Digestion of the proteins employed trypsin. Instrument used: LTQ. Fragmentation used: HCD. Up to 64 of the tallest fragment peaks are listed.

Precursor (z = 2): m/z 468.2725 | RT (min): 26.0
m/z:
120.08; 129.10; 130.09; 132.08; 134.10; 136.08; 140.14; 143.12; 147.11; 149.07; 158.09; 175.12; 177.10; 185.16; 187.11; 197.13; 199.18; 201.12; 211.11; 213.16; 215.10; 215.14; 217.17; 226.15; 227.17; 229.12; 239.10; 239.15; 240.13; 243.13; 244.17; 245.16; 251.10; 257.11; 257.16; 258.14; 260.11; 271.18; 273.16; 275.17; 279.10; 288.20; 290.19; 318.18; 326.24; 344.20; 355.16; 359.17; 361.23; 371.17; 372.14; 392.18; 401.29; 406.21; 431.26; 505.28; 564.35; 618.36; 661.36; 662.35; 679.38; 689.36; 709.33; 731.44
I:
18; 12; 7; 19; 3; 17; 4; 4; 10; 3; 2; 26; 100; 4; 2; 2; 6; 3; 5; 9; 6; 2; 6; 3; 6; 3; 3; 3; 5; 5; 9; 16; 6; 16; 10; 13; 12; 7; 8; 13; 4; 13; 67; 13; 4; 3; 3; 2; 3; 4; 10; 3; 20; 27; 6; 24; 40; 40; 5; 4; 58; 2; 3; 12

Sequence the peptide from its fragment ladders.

A precursor at m/z 468.2725 with charge 2+ means a neutral mass of 934.530 Da.

The y-ion series, read from the C-terminus, with a start of 19.018 (water plus a proton):
y1 147.11: +128.09 = K
y2 275.17: +128.06 = Q
y3 406.21: +131.04 = M
y4 505.28: +99.07 = V
y5 618.36: +113.08 = L/I
y6 731.44: +113.08 = L/I
Going from the last y ion to the whole peptide (MH+): 204.10 = F with the terminal +57.02

b ladder, read from the N-terminal end, beginning with a proton (1.007):
b? 318.18: +317.17 = a gap, left open
b? 431.26: +113.08 = L/I

Matched to (+57.02)-FLIVMQK, 934.531 Da calc. Telling L from I takes more than these masses.

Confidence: 85%
Ion assignments: 147.11 -> y1 +K, 275.17 -> y2 +Q, 406.21 -> y3 +M, 505.28 -> y4 +V, 618.36 -> y5 +I, 731.44 -> y6 +L, 318.18 -> b2 +(+57.02)-FL, 431.26 -> b3 +I, 129.10 -> y1-H2O, 130.09 -> y1-NH3, 257.16 -> y2-H2O, 258.14 -> y2-NH3, 177.10 -> a1, 290.19 -> a2, 185.16 -> internal IV-CO, 199.18 -> internal LI-CO, 213.16 -> internal IV, 227.17 -> internal LI, 260.11 -> internal MQ, 326.24 -> internal LIV, 344.20 -> internal IVM, 359.17 -> internal VMQ, 120.08 -> imm(F)